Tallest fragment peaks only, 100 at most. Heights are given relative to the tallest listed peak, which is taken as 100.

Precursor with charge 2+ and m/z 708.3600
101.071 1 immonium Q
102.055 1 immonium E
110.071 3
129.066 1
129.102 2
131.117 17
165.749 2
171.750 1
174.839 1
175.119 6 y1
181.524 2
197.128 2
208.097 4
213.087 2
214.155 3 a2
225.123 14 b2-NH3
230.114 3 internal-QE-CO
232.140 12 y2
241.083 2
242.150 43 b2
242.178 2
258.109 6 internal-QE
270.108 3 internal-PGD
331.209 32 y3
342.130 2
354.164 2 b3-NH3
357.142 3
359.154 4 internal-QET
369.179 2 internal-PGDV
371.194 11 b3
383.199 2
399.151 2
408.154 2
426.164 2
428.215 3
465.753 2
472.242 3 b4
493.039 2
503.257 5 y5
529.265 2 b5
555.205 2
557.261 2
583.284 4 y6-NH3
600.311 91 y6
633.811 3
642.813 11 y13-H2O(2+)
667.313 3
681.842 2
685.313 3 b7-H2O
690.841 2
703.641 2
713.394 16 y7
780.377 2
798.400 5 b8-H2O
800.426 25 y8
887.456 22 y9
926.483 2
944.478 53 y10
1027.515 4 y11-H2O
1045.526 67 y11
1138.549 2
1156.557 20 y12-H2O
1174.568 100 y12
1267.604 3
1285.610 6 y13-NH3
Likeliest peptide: LQETGSSLPGDVGR
Est. probability: 99%
Other contenders: none close
PTMs: none; Chemical formula: C58H98N18O23; Error: +0.2 ppm; Explained intensity: 87%; Bonds covered: 11 of 13; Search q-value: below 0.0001; Precursor neutral mass: 1414.705 Da; Residues whose order the peaks leave open: L1-Q2, G10-D11

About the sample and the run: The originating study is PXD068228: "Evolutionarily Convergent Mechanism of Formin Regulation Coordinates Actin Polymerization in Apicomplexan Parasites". The biological source of the sample is Toxoplasma gondii ME49. Sample details: strain: ME49; extract: in-gel tryptic digest. Protease used: trypsin. Source instrument: Orbitrap Eclipse.